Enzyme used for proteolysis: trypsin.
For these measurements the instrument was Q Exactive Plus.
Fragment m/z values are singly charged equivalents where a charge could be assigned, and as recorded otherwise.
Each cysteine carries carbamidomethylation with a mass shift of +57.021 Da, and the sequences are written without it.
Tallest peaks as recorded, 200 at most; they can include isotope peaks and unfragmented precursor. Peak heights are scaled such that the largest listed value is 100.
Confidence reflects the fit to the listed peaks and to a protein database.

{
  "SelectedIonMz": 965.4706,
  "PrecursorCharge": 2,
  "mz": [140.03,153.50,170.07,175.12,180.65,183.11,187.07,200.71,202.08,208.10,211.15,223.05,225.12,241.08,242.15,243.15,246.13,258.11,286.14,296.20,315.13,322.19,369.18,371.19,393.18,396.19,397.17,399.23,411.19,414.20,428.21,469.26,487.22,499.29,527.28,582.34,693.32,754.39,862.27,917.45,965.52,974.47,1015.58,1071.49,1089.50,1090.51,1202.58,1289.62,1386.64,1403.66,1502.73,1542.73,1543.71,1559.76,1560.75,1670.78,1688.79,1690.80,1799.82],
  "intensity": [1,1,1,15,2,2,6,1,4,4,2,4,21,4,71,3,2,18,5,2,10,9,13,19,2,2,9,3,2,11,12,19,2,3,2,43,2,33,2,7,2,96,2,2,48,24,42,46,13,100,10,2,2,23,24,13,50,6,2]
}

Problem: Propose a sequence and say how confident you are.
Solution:
#1 IQEGVNSLDGYGDIFFR	0.99

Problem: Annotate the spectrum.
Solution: y_1 at 175.12 | int. EG at 187.07 | int. NS at 202.08 | b_2-NH3 at 225.12 | b_2 at 242.15 | b_2 13C at 243.15 | int. QE at 258.11 | int. EGV at 286.14 | int. QEG at 315.13 | y_2 at 322.19 | b_3 at 371.19 | b_4-NH3 at 411.19 | int. QEGV at 414.20 | b_4 at 428.21 | y_3 at 469.26 | a_5 at 499.29 | b_5 at 527.28 | y_4 at 582.34 | y_12-H2O 2+ at 693.32 | y_6 at 754.39 | y_7 at 917.45 | y_8 at 974.47 | y_9-H2O at 1071.49 | y_9 at 1089.50 | y_10 at 1202.58 | y_11 at 1289.62 | y_12-NH3 at 1386.64 | y_12 at 1403.66 | y_13 at 1502.73 | y_14-NH3 at 1542.73 | y_14 at 1559.76 | y_14 13C at 1560.75 | y_15-H2O at 1670.78 | y_15 at 1688.79 | y_16-NH3 at 1799.82

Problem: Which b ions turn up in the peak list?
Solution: b2, b3, b4 and b5.

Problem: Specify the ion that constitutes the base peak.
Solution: The peak at m/z 1403.66 is the ion y_12, which here means the last 12 residues (NSLDGYGDIFFR), charge 1+.

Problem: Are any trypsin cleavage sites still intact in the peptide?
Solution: No missed sites.

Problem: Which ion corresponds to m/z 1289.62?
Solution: m/z 1289.62 corresponds to y_11, i.e. the last 11 residues (SLDGYGDIFFR), charge 1+.